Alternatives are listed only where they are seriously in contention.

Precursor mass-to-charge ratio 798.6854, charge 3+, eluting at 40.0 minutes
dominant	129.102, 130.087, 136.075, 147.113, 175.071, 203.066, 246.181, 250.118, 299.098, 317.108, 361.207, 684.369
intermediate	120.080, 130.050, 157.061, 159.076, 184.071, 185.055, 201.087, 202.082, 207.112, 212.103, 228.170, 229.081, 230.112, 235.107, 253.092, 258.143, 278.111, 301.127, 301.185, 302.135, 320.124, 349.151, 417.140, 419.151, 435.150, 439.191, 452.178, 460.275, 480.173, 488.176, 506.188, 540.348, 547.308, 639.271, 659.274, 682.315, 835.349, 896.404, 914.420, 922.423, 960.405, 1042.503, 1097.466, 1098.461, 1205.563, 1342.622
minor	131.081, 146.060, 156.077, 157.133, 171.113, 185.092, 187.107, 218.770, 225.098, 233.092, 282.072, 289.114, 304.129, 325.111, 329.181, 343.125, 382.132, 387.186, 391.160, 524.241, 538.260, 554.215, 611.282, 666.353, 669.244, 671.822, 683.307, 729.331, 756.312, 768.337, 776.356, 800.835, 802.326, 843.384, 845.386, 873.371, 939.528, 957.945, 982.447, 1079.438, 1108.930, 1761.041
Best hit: DSNYASAVEDHYKDDHSVDVK [firm, 99%]
Calculated monoisotopic mass: 2393.0408 Da; Precursor mass error: -2.7 ppm; Backbone bonds with an ion: 16 of 20; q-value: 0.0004; Specificity: one end was not made by the enzyme; Order not shown by the fragments: D1-S2, S6-A7, V8-E9
Annotated peaks:
y1 147.113
y2 246.181
y3 361.207
y4 460.275
y5 547.308
y6 684.369
y8 914.420
y9 1042.503
y10 1205.563
y11 1342.622
y11^2 671.822
y12^2 729.331
y14^2 843.384
y16^2 922.423
y17^2 957.945
b2 203.066
b3 317.108
b4 480.173
y1-18 129.102
y1-17 130.087
y2-18 228.170
y6-18 666.353
y8-18 896.404
b2-18 185.055
b3-18 299.098
a2 175.071
a3 289.114
a4 452.178
int(AS-28) 131.081
int(AS) 159.076
int(AV) 171.113
int(SN-18) 184.071
int(SV) 187.107
int(SN) 202.082
int(YA-28) 207.112
int(ASA-18) 212.103
int(HS) 225.098
int(ASA) 230.112
int(YA) 235.107
int(NY-28) 250.118
int(DH) 253.092
int(SAV) 258.143
int(NY) 278.111
int(HY) 301.127
int(SVD) 302.135
int(ASAV) 329.181
int(NYA) 349.151
int(EDH) 382.132
int(SAVE) 387.186
int(DHSV) 439.191
imm. Y 136.075

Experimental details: Experimental condition: material: conidial surface peptides (trypsin shaving); medium: potato dextrose agar. Protease: trypsin. The spectra were recorded on Q Exactive HF.